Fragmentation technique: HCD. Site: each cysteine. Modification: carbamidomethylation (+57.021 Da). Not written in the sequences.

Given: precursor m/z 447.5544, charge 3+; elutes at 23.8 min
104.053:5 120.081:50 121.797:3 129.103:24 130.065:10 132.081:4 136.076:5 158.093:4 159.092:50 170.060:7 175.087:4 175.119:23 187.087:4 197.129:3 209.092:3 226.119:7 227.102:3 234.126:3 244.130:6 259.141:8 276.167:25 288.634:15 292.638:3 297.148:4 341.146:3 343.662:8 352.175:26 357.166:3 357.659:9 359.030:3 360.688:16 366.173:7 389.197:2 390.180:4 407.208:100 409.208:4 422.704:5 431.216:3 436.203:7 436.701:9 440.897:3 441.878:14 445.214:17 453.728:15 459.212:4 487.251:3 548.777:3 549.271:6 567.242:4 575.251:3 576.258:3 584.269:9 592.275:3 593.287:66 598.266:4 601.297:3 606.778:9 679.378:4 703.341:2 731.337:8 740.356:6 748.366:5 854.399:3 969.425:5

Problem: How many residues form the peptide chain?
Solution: Residue count: 10.

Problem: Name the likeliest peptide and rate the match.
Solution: KDKDNFWMTR (99%)

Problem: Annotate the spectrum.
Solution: [(175.12, "y1"), (276.17, "y2"), (407.21, "y3"), (593.29, "y4"), (297.15, "y4^2"), (740.36, "y5"), (854.40, "y6"), (969.43, "y7"), (606.78, "y9^2"), (244.13, "b2"), (487.25, "b4"), (601.30, "b5"), (748.37, "b6"), (158.09, "y1-17"), (259.14, "y2-17"), (389.20, "y3-18"), (390.18, "y3-17"), (576.26, "y4-17"), (288.63, "y4-17^2"), (598.27, "y9-17^2"), (226.12, "b2-18"), (227.10, "b2-17"), (584.27, "b5-17"), (292.64, "b5-17^2"), (731.34, "b6-17"), (366.17, "b6-17^2"), (459.21, "b7-17^2"), (575.25, "b9-17^2"), (441.88, "parent-17^3"), (104.05, "imm M"), (120.08, "imm F"), (159.09, "imm W")]

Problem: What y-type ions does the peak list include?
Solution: y1, y2, y3, y4, y5, y6, y7 and y9.

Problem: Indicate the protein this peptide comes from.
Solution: Actin-related protein 2 (ACTR2, P61160), residues 366 to 375.

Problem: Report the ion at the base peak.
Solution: m/z 407.208 is labelled y3, which refers to the last 3 residues (MTR), charge 1+.